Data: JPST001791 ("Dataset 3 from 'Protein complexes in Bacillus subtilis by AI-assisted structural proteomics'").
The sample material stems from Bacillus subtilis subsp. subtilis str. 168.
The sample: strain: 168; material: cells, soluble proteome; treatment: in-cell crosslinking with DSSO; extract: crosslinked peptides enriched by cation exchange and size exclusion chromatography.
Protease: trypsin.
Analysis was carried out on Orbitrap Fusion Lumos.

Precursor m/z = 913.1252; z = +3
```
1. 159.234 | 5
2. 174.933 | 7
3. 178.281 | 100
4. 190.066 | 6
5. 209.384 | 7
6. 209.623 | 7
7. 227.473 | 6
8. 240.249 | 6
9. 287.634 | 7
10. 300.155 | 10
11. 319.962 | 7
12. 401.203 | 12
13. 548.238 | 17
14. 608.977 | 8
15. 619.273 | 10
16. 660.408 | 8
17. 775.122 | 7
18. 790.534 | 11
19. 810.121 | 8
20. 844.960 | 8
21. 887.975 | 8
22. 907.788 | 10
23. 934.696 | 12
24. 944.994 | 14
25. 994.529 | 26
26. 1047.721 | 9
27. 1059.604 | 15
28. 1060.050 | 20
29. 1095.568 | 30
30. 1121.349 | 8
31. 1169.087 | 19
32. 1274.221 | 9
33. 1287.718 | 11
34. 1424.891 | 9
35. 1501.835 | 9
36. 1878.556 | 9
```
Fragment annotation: 1059.604 (y10) | 1287.718 (y12) | 1501.835 (y14) | 887.975 (y17++) | 944.994 (y18++) | 994.529 (y19++) | 1060.050 (y20++) | 1095.568 (y21++) | 1169.087 (y22++) | 300.155 (b3) | 401.203 (b4) | 548.238 (b5) | 619.273 (b6)
Best hit: ADLTM(ox)AMVNSGETIDLSAIEGIKVDK (prob. 0.90)
Elemental formula: C115H197N29O43S2; Theoretical neutral mass: 2736.3561 Da; Explained intensity: 42%; Bond coverage: 10 of 25; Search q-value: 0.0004; Neutral mass: 2736.354 Da